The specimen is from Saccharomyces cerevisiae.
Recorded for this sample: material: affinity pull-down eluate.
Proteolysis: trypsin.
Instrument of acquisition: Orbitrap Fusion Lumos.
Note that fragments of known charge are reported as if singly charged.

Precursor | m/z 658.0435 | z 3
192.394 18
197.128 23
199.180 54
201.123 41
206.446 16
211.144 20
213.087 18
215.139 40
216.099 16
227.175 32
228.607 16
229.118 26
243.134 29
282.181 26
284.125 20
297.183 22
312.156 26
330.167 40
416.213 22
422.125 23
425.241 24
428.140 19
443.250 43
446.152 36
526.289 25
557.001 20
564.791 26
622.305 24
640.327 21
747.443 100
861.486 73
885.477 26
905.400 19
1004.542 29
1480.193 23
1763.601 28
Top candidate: LITEWLELINPQYLVK
Probability correct: 0.90
Mods: none | Monoisotopic mass: 1971.1081 Da | Explained intensity: 27% | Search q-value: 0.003 | From protein: DNA mismatch repair protein HSM3 (HSM3, P38348) | Residues: 322-337 | Taxon: Saccharomyces cerevisiae | Precursor neutral mass: 1971.109 Da
Labelled peaks: 199.180 a2, 227.175 b2, 747.443 y6, 861.486 y7, 885.477 b7